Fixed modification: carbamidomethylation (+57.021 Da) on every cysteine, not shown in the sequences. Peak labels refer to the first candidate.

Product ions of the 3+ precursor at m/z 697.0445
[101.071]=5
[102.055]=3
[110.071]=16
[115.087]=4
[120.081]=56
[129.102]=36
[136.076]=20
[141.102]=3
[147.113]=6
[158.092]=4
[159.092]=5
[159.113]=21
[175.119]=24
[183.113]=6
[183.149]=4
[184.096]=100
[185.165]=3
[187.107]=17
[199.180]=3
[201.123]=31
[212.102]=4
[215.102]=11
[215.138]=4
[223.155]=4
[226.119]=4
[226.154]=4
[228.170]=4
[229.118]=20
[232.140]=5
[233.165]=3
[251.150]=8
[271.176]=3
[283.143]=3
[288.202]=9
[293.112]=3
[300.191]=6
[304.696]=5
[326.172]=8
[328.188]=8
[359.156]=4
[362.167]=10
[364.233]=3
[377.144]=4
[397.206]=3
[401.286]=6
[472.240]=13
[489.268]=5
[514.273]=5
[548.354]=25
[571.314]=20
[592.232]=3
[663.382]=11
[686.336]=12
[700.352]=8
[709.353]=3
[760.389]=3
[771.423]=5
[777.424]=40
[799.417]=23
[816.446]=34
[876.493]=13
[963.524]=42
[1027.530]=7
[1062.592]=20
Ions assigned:
120.081 → imm F
963.524 → y8+
777.424 → y6+
201.123 → a2+
548.354 → y4+
175.119 → y1+
799.417 → b7+
159.113 → int. VS-CO
571.314 → b5+
1062.592 → y9+
229.118 → b2+
187.107 → int. VS
876.493 → y7+
472.240 → int. KDDI
686.336 → b6+
663.382 → y5+
288.202 → y2+
328.188 → b3+
1027.530 → b8+
401.286 → y3+
300.191 → a3+
771.423 → a7+
489.268 → int. DFII
514.273 → b8++
359.156 → int. KDD
158.092 → y1-NH3+
377.144 → int. NDF
228.170 → int. VK
271.176 → y2-NH3+
Top hit: DLVKDDIK[Succinyl]VSVNDFIIR
Match probability: 99%
Calculated mass: 2088.1103 Da
Error: +0.7 ppm
Protein: Pyruvate dehydrogenase protein X component, mitochondrial (Pdhx, Q8BKZ9)
Location: 318-334
Neutral mass: 2088.112 Da
Residues whose order the peaks leave open: D1-L2, K4-D5

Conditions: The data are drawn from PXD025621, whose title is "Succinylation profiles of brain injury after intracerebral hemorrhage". Taxonomy: Mus musculus. Sample details: strain: C57BL/6; material: brain tissue; treatment: sham (saline injection); time: 3 days after surgery; extract: succinyllysine-enriched peptides. Digestion of the proteins employed trypsin. Spectra were acquired by HCD fragmentation; the instrument was Q Exactive HF.